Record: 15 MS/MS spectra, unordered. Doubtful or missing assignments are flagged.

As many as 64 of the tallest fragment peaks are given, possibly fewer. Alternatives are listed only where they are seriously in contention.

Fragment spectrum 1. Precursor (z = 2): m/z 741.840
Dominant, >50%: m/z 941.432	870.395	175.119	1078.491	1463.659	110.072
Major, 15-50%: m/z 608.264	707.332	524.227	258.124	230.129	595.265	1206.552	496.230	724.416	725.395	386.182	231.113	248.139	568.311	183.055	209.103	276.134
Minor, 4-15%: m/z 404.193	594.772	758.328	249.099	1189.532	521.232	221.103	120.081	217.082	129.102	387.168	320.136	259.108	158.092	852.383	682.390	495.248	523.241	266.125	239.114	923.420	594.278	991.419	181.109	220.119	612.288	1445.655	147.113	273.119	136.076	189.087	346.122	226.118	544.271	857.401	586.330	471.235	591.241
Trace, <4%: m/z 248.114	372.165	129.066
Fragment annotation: 175.119 y1 +R; 521.232 y5; 608.264 y6 +S; 707.332 y7 +V; 870.395 y8 +Y; 941.432 y9 +A; 1078.491 y10 +H; 1206.552 y11 +Q; 276.134 b2 +QF; 404.193 b3 +Q; 612.288 b5 +HA; 158.092 y1-NH3; 273.119 y2-NH3; 591.241 y6-NH3; 852.383 y8-H2O; 923.420 y9-H2O; 1189.532 y11-NH3; 594.772 y11-H2O++; 258.124 b2-H2O; 259.108 b2-NH3; 386.182 b3-H2O; 387.168 b3-NH3; 523.241 b4-H2O; 524.227 b4-NH3; 594.278 b5-H2O; 595.265 b5-NH3; 758.328 b6-NH3; 857.401 b7-NH3; 248.139 a2; 181.109 HA-CO internal; 209.103 HA internal; 266.125 QH internal; 372.165 HAY internal; 471.235 HAYV internal; 110.072 imm. H; 120.081 imm. F; 136.076 imm. Y
Candidates:
#1 QFQHAYVSSSGDR picked at isotope +1 | 99%
Calculated monoisotopic mass: 1480.6695 Da; Precursor neutral mass: 1481.665 Da (M+1 peak)

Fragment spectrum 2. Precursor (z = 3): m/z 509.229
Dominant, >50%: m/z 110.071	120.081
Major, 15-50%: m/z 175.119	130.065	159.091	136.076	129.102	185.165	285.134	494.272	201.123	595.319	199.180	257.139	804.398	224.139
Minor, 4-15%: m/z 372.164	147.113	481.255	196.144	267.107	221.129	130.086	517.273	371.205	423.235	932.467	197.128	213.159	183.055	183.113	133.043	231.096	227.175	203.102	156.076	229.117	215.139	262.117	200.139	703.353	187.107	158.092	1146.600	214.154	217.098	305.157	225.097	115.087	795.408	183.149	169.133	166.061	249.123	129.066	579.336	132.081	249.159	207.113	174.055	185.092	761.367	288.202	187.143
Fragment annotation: 175.119 y1 +R; 423.235 y3 +TF; 494.272 y4 +A; 595.319 y5 +T; 285.134 b2 +FH; 372.164 b3 +S; 158.092 y1-NH3; 305.157 y2-NH3; 257.139 a2; 185.092 SP internal; 221.129 TF-CO internal; 225.097 HS internal; 249.123 TF internal; 110.071 imm. H; 120.081 imm. F; 133.043 imm. C(cam); 159.091 imm. W
Candidates:
#1 FHSPC(cam)DWTATFR picked at isotope +1 | 99%
Calculated monoisotopic mass: 1523.6616 Da; Precursor neutral mass: 1524.665 Da (M+1 peak)

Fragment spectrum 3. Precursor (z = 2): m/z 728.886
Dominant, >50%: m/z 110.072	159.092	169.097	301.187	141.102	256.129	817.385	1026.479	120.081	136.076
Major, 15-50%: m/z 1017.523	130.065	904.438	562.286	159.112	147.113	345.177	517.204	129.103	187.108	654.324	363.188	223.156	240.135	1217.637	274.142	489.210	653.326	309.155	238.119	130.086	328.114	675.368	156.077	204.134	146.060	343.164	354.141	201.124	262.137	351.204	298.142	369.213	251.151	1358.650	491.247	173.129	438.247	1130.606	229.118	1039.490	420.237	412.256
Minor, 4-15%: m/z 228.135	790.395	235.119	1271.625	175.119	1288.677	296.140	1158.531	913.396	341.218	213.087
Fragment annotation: 147.113 y1 +K; 262.137 y2 +D; 363.188 y3 +T; 491.247 y4 +Q; 562.286 y5 +A; 675.368 y6 +I; 790.395 y7 +D; 904.438 y8 +N; 1017.523 y9 +L; 1130.606 y10 +L; 1217.637 y11 +S; 1288.677 y12 +A; 169.097 b2 +AP; 240.135 b3 +A; 129.103 y1-H2O; 130.086 y1-NH3; 345.177 y3-H2O; 309.155 b4-H2O; 141.102 a2; 238.119 PAS-H2O internal; 256.129 PAS internal; 341.218 LLN internal; 343.164 LND internal; 369.213 PASL internal
Candidates:
#1 APASLLNDIAQTDK | 99%
Calculated monoisotopic mass: 1455.7569 Da; Precursor neutral mass: 1455.757 Da

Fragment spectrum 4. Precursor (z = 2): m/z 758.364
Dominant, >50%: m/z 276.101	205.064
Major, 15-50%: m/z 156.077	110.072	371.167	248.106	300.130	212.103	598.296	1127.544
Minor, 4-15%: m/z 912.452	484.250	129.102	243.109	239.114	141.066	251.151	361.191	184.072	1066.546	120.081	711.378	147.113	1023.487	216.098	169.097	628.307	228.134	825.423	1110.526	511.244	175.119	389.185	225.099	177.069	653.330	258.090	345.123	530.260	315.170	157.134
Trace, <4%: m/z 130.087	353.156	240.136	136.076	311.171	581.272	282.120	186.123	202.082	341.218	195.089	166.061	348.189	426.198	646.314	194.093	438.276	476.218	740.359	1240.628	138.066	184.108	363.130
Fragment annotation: 156.077 y1 +H; 243.109 y2 +S; 300.130 y3 +G; 371.167 y4 +A; 484.250 y5 +L; 598.296 y6 +N; 711.378 y7 +I; 825.423 y8 +N; 912.452 y9 +S; 1127.544 y11 +SQ; 1240.628 y12 +I; 205.064 b2 +M(ox)G; 276.101 b3 +A; 389.185 b4 +I; 476.218 b5 +S; 138.066 y1-H2O; 225.099 y2-H2O; 282.120 y3-H2O; 353.156 y4-H2O; 581.272 y6-NH3; 1023.487 y10-NH3; 1110.526 y11-NH3; 141.066 b2-CH4SO; 212.103 b3-CH4SO; 258.090 b3-H2O; 177.069 a2; 248.106 a3; 361.191 a4; 184.072 SN-H2O internal; 202.082 SN internal; 216.098 SQ internal; 228.134 NI internal; 341.218 INL internal; 110.072 imm. H
Candidates:
#1 M(ox)GAISQSNINLAGSH | 99%
Calculated monoisotopic mass: 1514.7147 Da; Precursor neutral mass: 1514.713 Da

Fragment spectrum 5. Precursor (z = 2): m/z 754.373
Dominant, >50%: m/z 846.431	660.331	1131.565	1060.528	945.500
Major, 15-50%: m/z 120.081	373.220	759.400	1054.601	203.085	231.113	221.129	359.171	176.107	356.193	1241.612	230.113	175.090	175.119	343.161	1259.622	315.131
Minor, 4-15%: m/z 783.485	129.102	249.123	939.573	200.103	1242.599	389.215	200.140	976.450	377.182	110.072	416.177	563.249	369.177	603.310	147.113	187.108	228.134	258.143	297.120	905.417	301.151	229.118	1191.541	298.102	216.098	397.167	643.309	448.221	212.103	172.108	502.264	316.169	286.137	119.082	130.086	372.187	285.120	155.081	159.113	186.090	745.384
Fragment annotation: 175.119 y1 +R; 373.220 y3 +PT; 502.264 y4 +E; 603.310 y5 +T; 660.331 y6 +G; 759.400 y7 +V; 846.431 y8 +S; 945.500 y9 +V; 1060.528 y10 +D; 1131.565 y11 +A; 1259.622 y12 +Q; 249.123 b2 +FT; 377.182 b3 +Q; 448.221 b4 +A; 563.249 b5 +D; 356.193 y3-NH3; 643.309 y6-NH3; 1241.612 y12-H2O; 1242.599 y12-NH3; 231.113 b2-H2O; 359.171 b3-H2O; 221.129 a2; 159.113 VS-CO internal; 172.108 QA-CO internal; 187.108 VS internal; 200.103 QA internal; 212.103 TQ-H2O internal; 230.113 TQ internal; 258.143 VGT internal; 301.151 TQA internal; 315.131 QAD internal; 416.177 TQAD internal; 120.081 imm. F
Candidates:
#1 FTQADVSVGTEPTR | 99%
Calculated monoisotopic mass: 1506.7314 Da; Precursor neutral mass: 1506.731 Da

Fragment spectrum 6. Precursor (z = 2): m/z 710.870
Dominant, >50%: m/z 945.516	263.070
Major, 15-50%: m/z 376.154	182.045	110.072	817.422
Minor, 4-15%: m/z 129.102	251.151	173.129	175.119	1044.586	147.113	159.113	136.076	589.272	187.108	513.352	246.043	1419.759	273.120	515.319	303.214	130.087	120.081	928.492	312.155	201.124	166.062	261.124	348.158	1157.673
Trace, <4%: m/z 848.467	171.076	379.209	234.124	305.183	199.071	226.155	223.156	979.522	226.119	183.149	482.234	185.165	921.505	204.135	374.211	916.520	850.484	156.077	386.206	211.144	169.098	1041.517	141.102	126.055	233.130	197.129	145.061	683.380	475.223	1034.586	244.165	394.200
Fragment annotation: 147.113 y1 +K; 513.352 y4 +RPI; 848.467 y7 +GYD; 945.516 y8 +P; 1044.586 y9 +V; 1157.673 y10 +I; 263.070 b2 +DM(ox); 376.154 b3 +I; 475.223 b4 +V; 129.102 y1-H2O; 130.087 y1-NH3; 928.492 y8-NH3; 199.071 b2-CH4SO; 312.155 b3-CH4SO; 348.158 a3; 183.149 PI-CO internal; 197.129 VP internal; 211.144 PI internal; 589.272 PGYDR internal; 136.076 imm. Y
Candidates:
#1 DM(ox)IVPGYDRPIK picked at isotope +1 | 98%
Calculated monoisotopic mass: 1418.7228 Da; Precursor neutral mass: 1419.725 Da (M+1 peak)

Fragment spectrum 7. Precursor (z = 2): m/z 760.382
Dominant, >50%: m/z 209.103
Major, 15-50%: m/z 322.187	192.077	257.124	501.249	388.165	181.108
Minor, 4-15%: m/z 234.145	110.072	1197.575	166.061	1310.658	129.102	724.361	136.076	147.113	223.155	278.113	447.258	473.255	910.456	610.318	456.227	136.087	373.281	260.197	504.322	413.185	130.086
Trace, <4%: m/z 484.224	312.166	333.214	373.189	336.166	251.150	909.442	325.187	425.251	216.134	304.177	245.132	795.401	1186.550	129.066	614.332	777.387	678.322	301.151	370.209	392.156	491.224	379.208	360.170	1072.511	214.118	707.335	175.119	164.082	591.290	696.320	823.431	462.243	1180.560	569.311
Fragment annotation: 147.113 y1 +K; 234.145 y2 +S; 333.214 y3 +V; 447.258 y4 +N; 610.318 y5 +Y; 724.361 y6 +N; 823.431 y7 +V; 910.456 y8 +S; 1197.575 y11 +GTE; 1310.658 y12 +I; 209.103 b2 +AH; 322.187 b3 +I; 379.208 b4 +G; 795.401 b8; 909.442 b9 +N; 1072.511 b10 +Y; 1186.550 b11 +N; 129.102 y1-H2O; 130.086 y1-NH3; 216.134 y2-H2O; 707.335 y6-NH3; 304.177 b3-H2O; 462.243 b5-H2O; 591.290 b6-H2O; 678.322 b7-H2O; 777.387 b8-H2O; 181.108 a2; 214.118 VN internal; 223.155 HI-CO internal; 251.150 HI internal; 278.113 NY internal; 301.151 SVN internal; 392.156 NYN internal; 491.224 VNYN internal; 110.072 imm. H; 136.076 imm. Y
Candidates:
#1 AHIGTESVNYNVSK picked at isotope +1 | 99%
Calculated monoisotopic mass: 1517.7474 Da; Precursor neutral mass: 1518.749 Da (M+1 peak)

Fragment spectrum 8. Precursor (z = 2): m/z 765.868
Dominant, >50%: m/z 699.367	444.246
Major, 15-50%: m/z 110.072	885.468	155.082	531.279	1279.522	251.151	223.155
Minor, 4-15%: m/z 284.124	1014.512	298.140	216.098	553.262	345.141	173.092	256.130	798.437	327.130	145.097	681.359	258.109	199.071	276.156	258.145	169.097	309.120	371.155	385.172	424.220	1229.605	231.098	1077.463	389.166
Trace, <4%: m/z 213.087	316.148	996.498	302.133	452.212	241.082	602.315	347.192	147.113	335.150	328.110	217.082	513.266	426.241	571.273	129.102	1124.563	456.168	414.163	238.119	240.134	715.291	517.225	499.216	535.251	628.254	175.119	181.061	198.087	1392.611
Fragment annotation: 147.113 y1 +K; 276.156 y2 +E; 347.192 y3 +A; 444.246 y4 +P; 531.279 y5 +S; 602.315 y6 +A; 699.367 y7 +P; 798.437 y8 +V; 885.468 y9 +S; 1014.512 y10 +E; 1229.605 y12 +SQ; 173.092 b2 +AT; 302.133 b3 +E; 389.166 b4 +S; 517.225 b5 +Q; 129.102 y1-H2O; 258.145 y2-H2O; 513.266 y5-H2O; 681.359 y7-H2O; 996.498 y10-H2O; 1124.563 y11-H2O; 155.082 b2-H2O; 284.124 b3-H2O; 371.155 b4-H2O; 499.216 b5-H2O; 628.254 b6-H2O; 715.291 b7-H2O; 145.097 a2; 169.097 PA internal; 198.087 SQ-H2O internal; 199.071 ES-H2O internal; 213.087 TE-H2O internal; 216.098 SQ internal; 217.082 ES internal; 231.098 TE internal; 238.119 PAS-H2O internal; 256.130 PAS internal; 258.109 QE internal; 298.140 PAE internal; 316.148 ESV internal; 327.130 ESQ-H2O internal; 345.141 ESQ internal; 385.172 SPAE internal; 424.220 PASPA internal; 553.262 PASPAE internal
Candidates:
#1 ATESQESVPASPAEK | 99%
Calculated monoisotopic mass: 1529.7209 Da; Source protein: Inner centromere protein A (LOC118279359, A0A9R0EX70); Precursor neutral mass: 1529.721 Da

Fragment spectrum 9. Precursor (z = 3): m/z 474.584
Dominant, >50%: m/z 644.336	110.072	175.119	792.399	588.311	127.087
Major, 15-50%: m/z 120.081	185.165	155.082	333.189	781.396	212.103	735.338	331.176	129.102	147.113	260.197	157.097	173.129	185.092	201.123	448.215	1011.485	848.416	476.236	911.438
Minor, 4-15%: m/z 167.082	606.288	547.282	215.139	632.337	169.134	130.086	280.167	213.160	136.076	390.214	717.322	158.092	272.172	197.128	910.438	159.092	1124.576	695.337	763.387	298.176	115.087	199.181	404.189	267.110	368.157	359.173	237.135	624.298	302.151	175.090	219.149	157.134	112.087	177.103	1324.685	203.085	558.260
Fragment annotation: 175.119 y1 +R; 333.189 y3 +SA; 448.215 y4 +D; 547.282 y5 +V; 644.336 y6 +P; 781.396 y7 +H; 910.438 y8 +E; 1011.485 y9 +T; 1124.576 y10 +L; 1324.685 y12 +SL; 185.092 b2 +PS; 298.176 b3 +L; 158.092 y1-NH3; 763.387 y7-H2O; 167.082 b2-H2O; 280.167 b3-H2O; 157.097 a2; 368.157 TEH internal; 110.072 imm. H; 112.087 imm. R-NH3
Candidates:
#1 PSLLTEHPVDSAR | 99%
Calculated monoisotopic mass: 1420.7310 Da; Precursor neutral mass: 1420.730 Da

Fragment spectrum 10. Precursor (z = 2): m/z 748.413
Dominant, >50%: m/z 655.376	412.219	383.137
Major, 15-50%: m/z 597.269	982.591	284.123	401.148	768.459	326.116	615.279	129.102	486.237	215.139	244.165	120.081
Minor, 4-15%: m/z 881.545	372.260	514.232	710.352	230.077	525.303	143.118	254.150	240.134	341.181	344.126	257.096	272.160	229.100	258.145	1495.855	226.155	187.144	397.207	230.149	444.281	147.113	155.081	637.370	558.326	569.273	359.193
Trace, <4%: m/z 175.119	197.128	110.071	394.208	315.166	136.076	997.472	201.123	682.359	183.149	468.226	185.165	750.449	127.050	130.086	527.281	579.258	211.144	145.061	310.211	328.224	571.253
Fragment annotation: 147.113 y1 +K; 244.165 y2 +P; 372.260 y3 +K; 558.326 y5 +GE; 655.376 y6 +P; 768.459 y7 +L; 881.545 y8 +L; 982.591 y9 +T; 257.096 b2 +C(pyrocam)L; 344.126 b3 +S; 401.148 b4 +G; 514.232 b5 +I; 615.279 b6 +T; 129.102 y1-H2O; 130.086 y1-NH3; 226.155 y2-H2O; 637.370 y6-H2O; 750.449 y7-H2O; 326.116 b3-H2O; 383.137 b4-H2O; 597.269 b6-H2O; 710.352 b7-H2O; 229.100 a2; 486.237 a5; 127.050 SG-H2O internal; 145.061 SG internal; 155.081 PG internal; 183.149 LP-CO internal; 187.144 IT-CO internal; 197.128 IT-H2O internal; 201.123 LS internal; 211.144 LP internal; 215.139 IT internal; 230.149 EK-CO internal; 240.134 EK-H2O internal; 254.150 GIT-H2O internal; 258.145 EK internal; 272.160 GIT internal; 284.123 PGE internal; 310.211 ITL-H2O internal; 315.166 GEK internal; 328.224 ITL internal; 359.193 SGIT internal; 397.207 LPGE internal; 412.219 PGEK internal
Candidates:
#1 C(pyrocam)LSGITLLPGEKPK | 75%
Precursor neutral mass: 1494.811 Da

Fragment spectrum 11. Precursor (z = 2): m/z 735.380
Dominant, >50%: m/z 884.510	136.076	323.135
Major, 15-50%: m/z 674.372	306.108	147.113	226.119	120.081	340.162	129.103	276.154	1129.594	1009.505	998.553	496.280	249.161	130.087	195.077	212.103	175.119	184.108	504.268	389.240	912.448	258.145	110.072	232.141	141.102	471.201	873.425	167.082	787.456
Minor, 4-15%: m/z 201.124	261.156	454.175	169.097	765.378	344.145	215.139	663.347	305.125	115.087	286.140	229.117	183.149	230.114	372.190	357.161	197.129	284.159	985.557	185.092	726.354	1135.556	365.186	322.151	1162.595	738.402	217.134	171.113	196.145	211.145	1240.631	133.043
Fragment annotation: 147.113 y1 +K; 276.154 y2 +E; 389.240 y3 +L; 504.268 y4 +D; 674.372 y6 +GL; 787.456 y7 +L; 884.510 y8 +P; 998.553 y9 +N; 1129.594 y10 +M; 212.103 b2 +NP; 340.162 b3 +Q; 471.201 b4 +M; 129.103 y1-H2O; 130.087 y1-NH3; 258.145 y2-H2O; 1240.631 y11-NH3; 195.077 b2-NH3; 322.151 b3-H2O; 323.135 b3-NH3; 454.175 b4-NH3; 184.108 a2; 171.113 LG internal; 183.149 PL-CO internal; 201.124 LD-CO internal; 211.145 PL internal; 226.119 PQ internal; 229.117 LD internal; 286.140 GLD internal; 357.161 PQM internal; 496.280 PLGLD internal
Candidates:
#1 NPQMNPLGLDLEK picked at isotope +1 | 99%
Calculated monoisotopic mass: 1467.7392 Da; Precursor neutral mass: 1468.745 Da (M+1 peak)

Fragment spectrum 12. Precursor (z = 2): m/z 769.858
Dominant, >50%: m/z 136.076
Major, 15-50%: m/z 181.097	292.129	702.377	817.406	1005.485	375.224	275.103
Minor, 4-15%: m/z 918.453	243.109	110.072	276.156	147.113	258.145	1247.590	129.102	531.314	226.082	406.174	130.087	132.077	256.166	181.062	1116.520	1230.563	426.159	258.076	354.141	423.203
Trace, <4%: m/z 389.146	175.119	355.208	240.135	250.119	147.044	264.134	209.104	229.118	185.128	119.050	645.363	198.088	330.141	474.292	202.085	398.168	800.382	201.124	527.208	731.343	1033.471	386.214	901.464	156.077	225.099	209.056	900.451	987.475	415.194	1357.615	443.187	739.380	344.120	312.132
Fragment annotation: 147.113 y1 +K; 276.156 y2 +E; 375.224 y3 +V; 474.292 y4 +V; 531.314 y5 +G; 645.363 y6 +N; 702.377 y7 +G; 817.406 y8 +N(deam); 918.453 y9 +T; 1005.485 y10 +S; 1247.590 y12 +NQ; 292.129 b2 +YQ; 406.174 b3 +N; 129.102 y1-H2O; 130.087 y1-NH3; 258.145 y2-H2O; 800.382 y8-NH3; 900.451 y9-H2O; 987.475 y10-H2O; 1116.520 y11-NH3; 1230.563 y12-NH3; 275.103 b2-NH3; 389.146 b3-NH3; 264.134 a2; 201.124 VE-CO internal; 229.118 VE internal; 243.109 QN internal; 256.166 GVV internal; 312.132 NQS-H2O internal; 330.141 NQS internal; 344.120 N(deam)GNG internal; 136.076 imm. Y
Candidates:
#1 YQNQSTN(deam)GNGVVEK | 98%
Calculated monoisotopic mass: 1537.7009 Da; Precursor neutral mass: 1537.701 Da

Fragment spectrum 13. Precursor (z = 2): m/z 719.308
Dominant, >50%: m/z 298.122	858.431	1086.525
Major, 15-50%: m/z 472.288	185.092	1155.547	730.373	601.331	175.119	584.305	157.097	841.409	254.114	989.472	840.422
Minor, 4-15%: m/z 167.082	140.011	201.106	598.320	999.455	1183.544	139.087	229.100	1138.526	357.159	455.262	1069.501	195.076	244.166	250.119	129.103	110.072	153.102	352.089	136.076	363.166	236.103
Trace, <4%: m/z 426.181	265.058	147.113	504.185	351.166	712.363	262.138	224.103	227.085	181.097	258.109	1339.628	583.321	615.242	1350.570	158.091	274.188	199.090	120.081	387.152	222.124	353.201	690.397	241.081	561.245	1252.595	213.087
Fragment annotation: 175.119 y1 +R; 274.188 y2 +V; 472.288 y4 +PT; 601.331 y5 +E; 730.373 y6 +E; 858.431 y7 +Q; 989.472 y8 +M; 1086.525 y9 +P; 1350.570 y11 +PS(ph); 185.092 b2 +SP; 352.089 b3 +S(ph); 158.091 y1-NH3; 455.262 y4-NH3; 583.321 y5-H2O; 584.305 y5-NH3; 712.363 y6-H2O; 840.422 y7-H2O; 841.409 y7-NH3; 1069.501 y9-NH3; 1155.547 y10-H3PO4; 1252.595 y11-H3PO4; 167.082 b2-H2O; 254.114 b3-H3PO4; 351.166 b4-H3PO4; 157.097 a2; 201.106 PM-CO internal; 229.100 PM internal; 258.109 QE internal; 265.058 PS(ph) internal; 357.159 PMQ internal; 387.152 QEE internal; 615.242 PMQEE internal
Candidates:
#1 SPS(ph)PMQEEPTVR | 95%
Calculated monoisotopic mass: 1436.6007 Da; Precursor neutral mass: 1436.601 Da

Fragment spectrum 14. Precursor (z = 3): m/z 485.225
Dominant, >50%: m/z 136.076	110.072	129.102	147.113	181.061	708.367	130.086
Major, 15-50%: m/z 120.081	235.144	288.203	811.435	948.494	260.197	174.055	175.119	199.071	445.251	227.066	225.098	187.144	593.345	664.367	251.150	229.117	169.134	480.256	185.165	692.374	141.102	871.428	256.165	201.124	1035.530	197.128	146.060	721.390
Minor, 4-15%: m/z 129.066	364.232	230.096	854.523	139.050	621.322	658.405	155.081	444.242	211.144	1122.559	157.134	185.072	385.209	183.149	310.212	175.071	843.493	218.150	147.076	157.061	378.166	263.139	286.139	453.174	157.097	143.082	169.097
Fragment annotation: 147.113 y1 +K; 260.197 y2 +L; 664.367 y5 +SW(diox)V; 811.435 y6 +F; 948.494 y7 +H; 1035.530 y8 +S; 1122.559 y9 +S; 129.102 y1-H2O; 130.086 y1-NH3; 227.066 b2-H2O; 453.174 FSW(diox) internal; 110.072 imm. H; 120.081 imm. F
Candidates:
#1 EDSSSHFSW(diox)VLK | 85%
Calculated monoisotopic mass: 1452.6521 Da; Source protein: Protein phosphatase 1B (LOC118275876, A0A2H1V8M8); Precursor neutral mass: 1452.653 Da

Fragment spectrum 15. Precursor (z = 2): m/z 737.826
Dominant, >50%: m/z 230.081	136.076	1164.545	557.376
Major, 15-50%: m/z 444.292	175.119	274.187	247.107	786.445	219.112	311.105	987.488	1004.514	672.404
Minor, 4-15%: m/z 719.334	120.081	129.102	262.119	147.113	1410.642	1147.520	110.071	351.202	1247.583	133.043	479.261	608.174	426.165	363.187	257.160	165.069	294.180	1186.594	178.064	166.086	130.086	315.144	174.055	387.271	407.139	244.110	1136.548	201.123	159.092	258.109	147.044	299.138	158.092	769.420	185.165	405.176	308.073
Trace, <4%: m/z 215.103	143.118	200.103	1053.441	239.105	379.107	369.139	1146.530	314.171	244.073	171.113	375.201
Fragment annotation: 175.119 y1 +R; 274.187 y2 +V; 387.271 y3 +I; 444.292 y4 +G; 557.376 y5 +I; 672.404 y6 +D; 786.445 y7 +N; 1004.514 y8 +W(diox); 1164.545 y9 +C(cam); 311.105 b2 +YM(ox); 158.092 y1-NH3; 257.160 y2-NH3; 769.420 y7-NH3; 987.488 y8-NH3; 1146.530 y9-H2O; 1147.520 y9-NH3; 1247.583 y10-CH4SO; 247.107 b2-CH4SO; 407.139 b3-CH4SO; 143.118 IG-CO internal; 171.113 IG internal; 308.073 M(ox)C(cam) internal; 379.107 C(cam)W(diox) internal; 608.174 C(cam)W(diox)ND internal; 133.043 imm. C(cam); 136.076 imm. Y; 159.092 imm. W
Candidates:
#1 YM(ox)C(cam)W(diox)NDIGIVR | 90%
Calculated monoisotopic mass: 1473.6381 Da; Precursor neutral mass: 1473.637 Da

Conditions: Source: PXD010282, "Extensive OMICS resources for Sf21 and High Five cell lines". Species in the dataset: Spodoptera frugiperda and Trichoplusia ni. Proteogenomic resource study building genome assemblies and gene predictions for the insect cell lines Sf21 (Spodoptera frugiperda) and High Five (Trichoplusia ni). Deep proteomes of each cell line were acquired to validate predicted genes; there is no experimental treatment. Protease for the digest: trypsin. Fragment peaks have been charge-reduced to 1+ wherever their charge could be determined.